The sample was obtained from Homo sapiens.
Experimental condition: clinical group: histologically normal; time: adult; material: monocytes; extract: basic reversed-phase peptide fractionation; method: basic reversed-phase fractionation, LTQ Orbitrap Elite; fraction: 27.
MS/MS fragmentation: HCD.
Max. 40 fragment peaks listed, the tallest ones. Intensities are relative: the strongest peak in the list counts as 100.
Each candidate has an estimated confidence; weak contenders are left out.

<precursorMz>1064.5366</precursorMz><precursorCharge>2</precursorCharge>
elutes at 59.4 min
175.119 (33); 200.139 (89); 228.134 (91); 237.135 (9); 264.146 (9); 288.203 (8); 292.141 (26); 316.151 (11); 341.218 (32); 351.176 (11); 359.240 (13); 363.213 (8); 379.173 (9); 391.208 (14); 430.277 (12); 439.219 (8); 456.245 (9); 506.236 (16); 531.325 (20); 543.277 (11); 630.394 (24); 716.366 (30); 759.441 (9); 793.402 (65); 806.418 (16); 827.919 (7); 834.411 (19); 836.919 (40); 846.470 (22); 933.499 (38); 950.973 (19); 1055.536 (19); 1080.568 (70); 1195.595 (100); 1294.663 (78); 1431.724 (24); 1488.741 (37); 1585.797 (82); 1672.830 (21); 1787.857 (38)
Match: NLIDSPGHVDFSSEVTAALR
Estimated confidence: almost certain, 99%
Mods: none; Elemental formula: C92H146N26O32; Mass error: -0.5 ppm; Matched intensity: 89%; Cleavages seen: 17 of 19; Protein match: Elongation factor 2 (EEF2, P13639); Residues: 101-120; Taxon: Homo sapiens; Neutral mass: 2127.059 Da
Fragment matches:
175.119 (33) (y_1); 200.139 (89) (a_2); 228.134 (91) (b_2); 237.135 (9) (HV internal); 264.146 (9) (unassigned); 288.203 (8) (y_2); 292.141 (26) (PGH internal); 316.151 (11) (IDS internal); 341.218 (32) (b_3); 351.176 (11) (unassigned); 359.240 (13) (y_3); 363.213 (8) (unassigned); 379.173 (9) (SPGH internal); 391.208 (14) (PGHV internal); 430.277 (12) (y_4); 439.219 (8) (b_4-NH3); 456.245 (9) (b_4); 506.236 (16) (PGHVD internal); 531.325 (20) (y_5); 543.277 (11) (b_5); 630.394 (24) (y_6); 716.366 (30) (y_13++); 759.441 (9) (y_7); 793.402 (65) (y_15++); 806.418 (16) (a_8); 827.919 (7) (y_16-H2O++); 834.411 (19) (b_8); 836.919 (40) (y_16++); 846.470 (22) (y_8); 933.499 (38) (y_9); 950.973 (19) (y_18++); 1055.536 (19) (p-H2O++); 1080.568 (70) (y_10); 1195.595 (100) (unassigned); 1294.663 (78) (y_12); 1431.724 (24) (y_13); 1488.741 (37) (y_14); 1585.797 (82) (y_15); 1672.830 (21) (y_16); 1787.857 (38) (y_17)